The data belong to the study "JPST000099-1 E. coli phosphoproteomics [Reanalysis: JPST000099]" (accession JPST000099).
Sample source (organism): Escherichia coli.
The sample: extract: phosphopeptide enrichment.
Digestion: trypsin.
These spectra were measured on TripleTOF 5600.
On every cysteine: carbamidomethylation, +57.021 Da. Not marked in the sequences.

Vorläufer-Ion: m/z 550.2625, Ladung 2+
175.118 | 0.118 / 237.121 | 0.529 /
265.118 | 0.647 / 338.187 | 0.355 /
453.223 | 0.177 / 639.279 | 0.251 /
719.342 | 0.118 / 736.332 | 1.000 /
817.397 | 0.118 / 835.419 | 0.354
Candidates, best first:
1. TYVPADDYR (prob. 99%)
PTMs: none
Monoisotopic mass: 1098.4982 Da
Matched intensity: 82%
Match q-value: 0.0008
Protein match: Pyruvate dehydrogenase E1 component (aceE, P0AFG9)
Species: Escherichia coli
Precursor neutral mass: 1098.510 Da
Stretches of unproven order: T1-Y2, A5-D7
Fragment matches: 175.118 [y1], 338.187 [y2], 639.279 [y5], 736.332 [y6], 265.118 [b2], 817.397 [y7-H2O], 237.121 [a2]